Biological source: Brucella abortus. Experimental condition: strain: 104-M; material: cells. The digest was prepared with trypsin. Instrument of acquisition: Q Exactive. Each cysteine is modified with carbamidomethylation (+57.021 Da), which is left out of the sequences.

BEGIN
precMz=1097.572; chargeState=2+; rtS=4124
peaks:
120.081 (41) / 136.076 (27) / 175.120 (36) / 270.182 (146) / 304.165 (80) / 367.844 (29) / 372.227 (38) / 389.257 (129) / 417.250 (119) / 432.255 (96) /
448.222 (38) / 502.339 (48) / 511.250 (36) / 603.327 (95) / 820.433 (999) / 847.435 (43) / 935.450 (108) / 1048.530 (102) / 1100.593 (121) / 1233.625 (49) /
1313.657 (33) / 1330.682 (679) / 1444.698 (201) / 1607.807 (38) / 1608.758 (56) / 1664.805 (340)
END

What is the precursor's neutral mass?
2193.129 Da, from (m/z − 1.00728) × 2.

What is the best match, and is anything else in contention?
#1 LGVFIGYNPGQLDPYQGISR (confidence 99%)

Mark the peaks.
m/z 820.433: y7
m/z 1330.682: y12
m/z 1664.805: y15
m/z 1444.698: y13
m/z 270.182: b3
m/z 389.257: a4
m/z 417.250: b4
m/z 935.450: y8
m/z 1048.530: y9
m/z 432.255: y4
m/z 304.165: internal GVF
m/z 1233.625: y11
m/z 847.435: b8-NH3
m/z 120.081: F immonium
m/z 448.222: internal IGYN
m/z 1607.807: y14
m/z 511.250: internal PGQLD
m/z 175.120: y1
m/z 1313.657: y12-NH3
m/z 136.076: Y immonium

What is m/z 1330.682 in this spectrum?
The ion y12 accounts for m/z 1330.682: the last 12 residues (PGQLDPYQGISR), charge 1+.

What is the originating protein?
Glycosyl transferase, group 1 family protein (BruAb1_0988, Q57DE5), residues 4 to 23.